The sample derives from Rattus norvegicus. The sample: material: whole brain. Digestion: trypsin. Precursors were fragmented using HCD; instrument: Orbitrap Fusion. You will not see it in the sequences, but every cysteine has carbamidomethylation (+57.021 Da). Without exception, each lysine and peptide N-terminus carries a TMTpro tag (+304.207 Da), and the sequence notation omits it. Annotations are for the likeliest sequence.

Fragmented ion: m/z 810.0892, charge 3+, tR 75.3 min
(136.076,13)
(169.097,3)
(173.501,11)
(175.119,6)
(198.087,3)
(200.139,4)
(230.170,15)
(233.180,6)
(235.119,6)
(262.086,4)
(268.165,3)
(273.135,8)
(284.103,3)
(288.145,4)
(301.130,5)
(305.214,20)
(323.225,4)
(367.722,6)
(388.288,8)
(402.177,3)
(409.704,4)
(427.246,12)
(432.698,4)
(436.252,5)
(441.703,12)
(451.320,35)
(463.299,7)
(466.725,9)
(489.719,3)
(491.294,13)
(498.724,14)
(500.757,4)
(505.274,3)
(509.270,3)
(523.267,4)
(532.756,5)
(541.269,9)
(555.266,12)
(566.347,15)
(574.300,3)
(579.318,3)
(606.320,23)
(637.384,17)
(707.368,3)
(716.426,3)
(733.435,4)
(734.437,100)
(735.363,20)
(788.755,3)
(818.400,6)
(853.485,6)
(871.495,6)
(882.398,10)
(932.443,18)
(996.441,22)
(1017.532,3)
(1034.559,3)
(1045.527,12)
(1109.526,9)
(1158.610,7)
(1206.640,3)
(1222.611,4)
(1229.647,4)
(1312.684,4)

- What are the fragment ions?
  451.320 is y1, 566.347 is y2, 637.384 is y3, 734.437 is y4, 367.722 is y4++, 871.495 is y5, 436.252 is y5++, 1034.559 is y6, 1206.640 is y8, 491.294 is b1, 606.320 is b2, 735.363 is b3, 882.398 is b4, 996.441 is b5, 1109.526 is b6, 1222.611 is b7, 716.426 is y4-H2O, 853.485 is y5-H2O, 427.246 is y5-H2O++, 1017.532 is y6-NH3, 509.270 is y6-NH3++, 818.400 is b4-CH4SO, 932.443 is b5-CH4SO, 1045.527 is b6-CH4SO, 1158.610 is b7-CH4SO, 1229.647 is b8-CH4SO, 463.299 is a1, 707.368 is a3, 788.755 is parent-CH4SO+++, 169.097 is int(PA), 235.119 is int(HP), 262.086 is int(M[+15.9949]N), 273.135 is int(YH-CO), 301.130 is int(YH), 402.177 is int(TYH), 136.076 is Imm-Y, 305.214 is cleaved tag

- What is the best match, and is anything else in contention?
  {"WDEM[+15.9949]NILATYHPADK": 0.99}

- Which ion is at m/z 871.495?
  m/z 871.495 = y5; the last 5 residues (HPADK), charge 1+.

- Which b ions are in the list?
  b1, b2, b3, b4, b5, b6 and b7.

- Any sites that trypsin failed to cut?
  No site was missed.